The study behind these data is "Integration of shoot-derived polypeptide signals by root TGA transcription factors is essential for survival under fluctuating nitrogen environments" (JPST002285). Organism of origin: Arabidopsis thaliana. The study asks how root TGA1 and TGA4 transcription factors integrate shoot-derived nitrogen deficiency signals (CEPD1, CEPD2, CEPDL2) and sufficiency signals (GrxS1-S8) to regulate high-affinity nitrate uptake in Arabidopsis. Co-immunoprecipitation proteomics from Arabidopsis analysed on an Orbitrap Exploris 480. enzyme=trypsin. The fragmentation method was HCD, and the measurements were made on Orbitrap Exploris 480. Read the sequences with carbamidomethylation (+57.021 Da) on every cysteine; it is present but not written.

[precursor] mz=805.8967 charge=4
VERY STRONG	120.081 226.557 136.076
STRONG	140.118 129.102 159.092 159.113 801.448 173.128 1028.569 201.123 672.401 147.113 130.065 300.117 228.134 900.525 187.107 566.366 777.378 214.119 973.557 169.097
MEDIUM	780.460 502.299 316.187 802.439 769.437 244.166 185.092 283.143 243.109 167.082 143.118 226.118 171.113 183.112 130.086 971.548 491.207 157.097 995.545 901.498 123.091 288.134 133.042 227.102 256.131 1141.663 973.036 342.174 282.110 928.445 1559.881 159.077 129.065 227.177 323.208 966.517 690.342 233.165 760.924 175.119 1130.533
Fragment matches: imm. F 120.081, b2 129.065, y1-H2O 129.102, y1-NH3 130.086, imm. C(cam) 133.042, y1 147.113, imm. W 159.092, b3 228.134, b4 342.174, y4 502.299, y6 672.401, y7 801.448, y8 900.525, b10 966.517, y9 971.548, y10 1028.569, y11 1141.663
Interpretation: GAVNPVKDQGSCGSCWAFSAIGAVEGINQIK (0.90)
Molecular formula: C138H218N40O45S2; Theoretical neutral mass: 3219.5441 Da; Share of listed intensity explained: 35%; Cleavages seen: 12 of 30; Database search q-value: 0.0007; Stretches of unproven order: G1-A2, P5-G10, S11-A20, G26-I27, N28-I30